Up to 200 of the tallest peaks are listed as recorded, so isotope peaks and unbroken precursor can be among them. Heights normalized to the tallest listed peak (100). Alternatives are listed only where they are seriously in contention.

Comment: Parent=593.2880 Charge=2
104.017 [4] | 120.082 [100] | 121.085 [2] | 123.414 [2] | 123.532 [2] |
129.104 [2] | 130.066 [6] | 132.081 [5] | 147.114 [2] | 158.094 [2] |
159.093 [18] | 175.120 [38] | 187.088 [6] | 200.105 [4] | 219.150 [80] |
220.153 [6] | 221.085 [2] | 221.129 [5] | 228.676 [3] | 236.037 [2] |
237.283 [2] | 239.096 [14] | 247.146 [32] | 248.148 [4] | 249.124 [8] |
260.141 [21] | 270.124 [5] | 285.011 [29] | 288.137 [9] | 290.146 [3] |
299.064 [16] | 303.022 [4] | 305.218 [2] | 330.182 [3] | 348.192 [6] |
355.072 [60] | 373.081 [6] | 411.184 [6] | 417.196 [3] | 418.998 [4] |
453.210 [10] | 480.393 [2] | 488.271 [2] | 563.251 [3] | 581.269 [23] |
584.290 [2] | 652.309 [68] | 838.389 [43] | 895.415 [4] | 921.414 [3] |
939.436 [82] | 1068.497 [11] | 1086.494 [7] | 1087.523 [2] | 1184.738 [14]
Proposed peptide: VFTWAQYDR
Probability correct: 99%
Precursor error: -0.0 ppm; Intensity explained: 75%; Stretches of unproven order: none
Labelled peaks: 120.082 is imm(F), 121.085 is imm(F)+i, 158.094 is y1-NH3, 159.093 is imm(W), 175.120 is y1, 200.105 is internal AQ, 219.150 is a2, 220.153 is a2+i, 221.129 is internal FT-CO, 247.146 is b2, 248.148 is b2+i, 249.124 is internal FT, 260.141 is internal TW-CO, 270.124 is internal TW-H2O, 288.137 is internal TW, 290.146 is y2, 330.182 is b3-H2O, 348.192 is b3, 411.184 is y6-NH3^2, 453.210 is y3, 563.251 is y4-H2O, 581.269 is y4, 584.290 is p-H2O^2, 652.309 is y5, 838.389 is y6, 921.414 is y7-H2O, 939.436 is y7, 1068.497 is y8-H2O, 1086.494 is y8

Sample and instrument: The origin of the sample is Bacillus subtilis subsp. subtilis str. 168. The enzyme used for digestion was trypsin. Data were collected on Q Exactive.